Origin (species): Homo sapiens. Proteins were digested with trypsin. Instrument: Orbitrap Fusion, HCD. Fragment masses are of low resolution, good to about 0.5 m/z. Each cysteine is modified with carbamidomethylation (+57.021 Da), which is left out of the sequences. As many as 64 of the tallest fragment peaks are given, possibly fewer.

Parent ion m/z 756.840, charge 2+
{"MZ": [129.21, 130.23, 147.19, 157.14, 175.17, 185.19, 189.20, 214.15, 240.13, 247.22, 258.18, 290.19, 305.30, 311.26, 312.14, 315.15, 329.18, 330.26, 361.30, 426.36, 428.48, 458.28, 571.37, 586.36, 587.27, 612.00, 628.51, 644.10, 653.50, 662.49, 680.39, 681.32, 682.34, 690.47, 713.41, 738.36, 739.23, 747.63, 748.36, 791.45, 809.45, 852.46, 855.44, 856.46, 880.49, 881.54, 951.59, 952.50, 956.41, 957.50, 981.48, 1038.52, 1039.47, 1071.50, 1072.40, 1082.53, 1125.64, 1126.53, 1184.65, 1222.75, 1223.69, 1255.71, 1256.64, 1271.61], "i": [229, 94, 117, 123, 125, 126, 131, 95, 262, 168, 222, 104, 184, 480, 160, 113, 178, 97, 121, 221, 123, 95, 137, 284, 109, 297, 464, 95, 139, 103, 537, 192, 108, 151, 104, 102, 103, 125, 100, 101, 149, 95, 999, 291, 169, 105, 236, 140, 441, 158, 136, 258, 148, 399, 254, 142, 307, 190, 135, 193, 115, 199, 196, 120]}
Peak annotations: 855.44 [y8] | 311.26 [y3-H2O or b3-H2O] | 628.51 [y12 2+] | 956.41 [y9] | 1071.50 [y10] | 856.46 [y8 iso1] | 586.36 [y5] | 240.13 [b2-H2O] | 1072.40 [y10 iso1] | 258.18 [b2] | 426.36 [y4] | 1255.71 [y12] | 1256.64 [y12 iso1] | 329.18 [b3 or y3] | 957.50 [y9 iso1] | 1184.65 [y11] | 175.17 [y1] | 157.14 [y1-H2O] | 428.48 [y8 2+] | 587.27 [y5 iso1] | 738.36 [b7-NH3] | 214.15 [y2-H2O]
Call: EQALDTPGDCPPGR - high, 98%
Modified residues: only the fixed ones
Calculated mass: 1511.6675 Da
Backbone bonds with an ion: 8 of 13
Source protein: Endosomal/lysosomal proton channel TMEM175 (TMEM175, Q9BSA9)
Protein's organism: Homo sapiens
Precursor neutral mass: 1511.665 Da